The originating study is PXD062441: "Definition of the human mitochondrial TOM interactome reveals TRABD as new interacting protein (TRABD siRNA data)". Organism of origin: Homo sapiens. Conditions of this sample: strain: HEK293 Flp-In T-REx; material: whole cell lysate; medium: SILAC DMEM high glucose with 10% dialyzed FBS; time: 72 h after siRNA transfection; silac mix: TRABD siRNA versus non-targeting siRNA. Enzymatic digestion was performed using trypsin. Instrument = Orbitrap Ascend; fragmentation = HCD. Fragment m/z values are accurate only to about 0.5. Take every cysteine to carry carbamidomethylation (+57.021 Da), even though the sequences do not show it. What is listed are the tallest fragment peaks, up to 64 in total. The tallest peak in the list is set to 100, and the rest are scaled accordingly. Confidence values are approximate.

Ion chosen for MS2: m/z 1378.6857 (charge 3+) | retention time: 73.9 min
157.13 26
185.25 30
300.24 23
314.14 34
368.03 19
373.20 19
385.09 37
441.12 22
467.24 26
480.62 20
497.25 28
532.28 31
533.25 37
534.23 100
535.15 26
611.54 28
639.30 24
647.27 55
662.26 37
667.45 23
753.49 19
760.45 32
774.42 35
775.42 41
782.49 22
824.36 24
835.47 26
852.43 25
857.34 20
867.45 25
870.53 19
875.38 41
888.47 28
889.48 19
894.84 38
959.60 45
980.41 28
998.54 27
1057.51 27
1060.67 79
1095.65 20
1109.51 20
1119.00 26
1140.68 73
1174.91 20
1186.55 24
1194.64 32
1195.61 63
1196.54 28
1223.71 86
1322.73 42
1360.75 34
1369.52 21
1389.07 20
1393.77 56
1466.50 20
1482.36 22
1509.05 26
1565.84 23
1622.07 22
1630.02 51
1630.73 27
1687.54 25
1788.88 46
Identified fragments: y2 (300.24) | y4 (534.23) | y5 (662.26) | y6 (775.42) | y7 (888.47) | y8 (959.60) | y8++ (480.62) | y9 (1060.67) | y10 (1223.71) | y11 (1322.73) | y12 (1393.77) | y16 (1788.88) | y21++ (1140.68) | y25++ (1360.75) | y26++ (1389.07) | y27++ (1482.36) | y30++ (1630.73) | b3 (314.14) | b4 (385.09) | b5 (532.28) | b6 (647.27) | b7 (760.45) | b8 (875.38) | y7-H2O (870.53) | b8-H2O (857.34) | a2 (157.13) | y1 or b2 (185.25) | y4 iso1 (535.15) | y7 iso1 (889.48)
Best hit: ALEAFDLDPAQWGVNVQPYSGSPANLAVYTALLQPHDR[+10.0083], confident, 99%
Formula: C181[13C]6H279N45[15N]4O57; Calculated monoisotopic mass: 4133.0522 Da; Error: -4.1 ppm; Matched intensity: 55%; Observed mass: 4133.035 Da